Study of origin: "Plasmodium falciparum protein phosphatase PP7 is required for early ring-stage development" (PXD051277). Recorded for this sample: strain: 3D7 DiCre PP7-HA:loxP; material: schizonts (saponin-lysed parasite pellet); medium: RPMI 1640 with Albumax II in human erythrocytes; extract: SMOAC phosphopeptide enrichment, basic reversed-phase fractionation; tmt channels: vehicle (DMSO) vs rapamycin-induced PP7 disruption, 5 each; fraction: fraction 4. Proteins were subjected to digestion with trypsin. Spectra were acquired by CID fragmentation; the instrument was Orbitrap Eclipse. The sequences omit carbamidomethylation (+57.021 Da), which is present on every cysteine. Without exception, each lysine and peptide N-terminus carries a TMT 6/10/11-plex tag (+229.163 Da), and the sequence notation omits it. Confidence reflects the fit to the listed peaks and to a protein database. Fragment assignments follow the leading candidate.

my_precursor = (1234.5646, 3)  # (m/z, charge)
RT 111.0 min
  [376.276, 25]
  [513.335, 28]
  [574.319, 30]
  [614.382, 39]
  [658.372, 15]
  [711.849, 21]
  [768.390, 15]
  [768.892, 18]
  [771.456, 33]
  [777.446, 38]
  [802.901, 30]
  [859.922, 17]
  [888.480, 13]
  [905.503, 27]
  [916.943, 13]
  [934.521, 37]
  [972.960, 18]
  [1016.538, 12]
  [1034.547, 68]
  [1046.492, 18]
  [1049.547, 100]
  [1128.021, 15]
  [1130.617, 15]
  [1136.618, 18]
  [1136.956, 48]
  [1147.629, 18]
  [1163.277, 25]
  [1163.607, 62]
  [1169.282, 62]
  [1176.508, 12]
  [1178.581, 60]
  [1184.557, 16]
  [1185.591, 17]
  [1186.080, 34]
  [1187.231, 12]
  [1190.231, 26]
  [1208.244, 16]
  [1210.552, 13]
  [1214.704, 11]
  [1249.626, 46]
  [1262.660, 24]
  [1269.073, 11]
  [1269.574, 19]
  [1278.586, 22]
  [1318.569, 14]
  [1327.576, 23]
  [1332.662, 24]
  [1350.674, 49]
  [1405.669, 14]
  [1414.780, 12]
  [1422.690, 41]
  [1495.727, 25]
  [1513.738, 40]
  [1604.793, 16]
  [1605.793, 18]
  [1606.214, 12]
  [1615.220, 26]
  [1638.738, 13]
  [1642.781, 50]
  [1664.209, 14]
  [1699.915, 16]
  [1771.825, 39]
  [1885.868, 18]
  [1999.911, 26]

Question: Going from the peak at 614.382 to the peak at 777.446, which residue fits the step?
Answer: Subtraction gives 163.064, which matches the residue mass of tyrosine (Y) (163.063).

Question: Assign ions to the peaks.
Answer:
ion	m/z
y1 +K	376.276
y2 +H	513.335
y3 +T	614.382
y4 +Y	777.446
y5 +Q	905.503
y6 +E	1034.547
y7 +I	1147.629
y7^2	574.319
y8 +D	1262.660
y9 +C	1422.690
y9^2	711.849
y10^2 +I	768.390
y16^2	1176.508
b4	658.372
b5 +L	771.456
b6 +Y	934.521
b7 +D	1049.547
b8 +E	1178.581
b9 +A	1249.626
b10 +T	1350.674
b11 +Y	1513.738
b12 +E	1642.781
b13 +E	1771.825
b14 +N	1885.868
b15 +N	1999.911
y5-NH3	888.480
y6-H2O	1016.538
y9-NH3	1405.669
y11-H3PO4	1604.793
y11-H3PO4^2	802.901
y12-H3PO4^2	859.922
y13-H3PO4^2	916.943
y19-NH3^2	1318.569
b10-H2O	1332.662
b11-H2O	1495.727
y10^2+i	768.892
y11-H3PO4+i	1605.793

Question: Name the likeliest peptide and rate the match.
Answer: VNQSLYDEATYEENNS[+79.9663]ICDIEQYTHK - secure

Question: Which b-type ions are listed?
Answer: b4, b5, b6, b7, b8, b9, b10, b11, b12, b13, b14 and b15.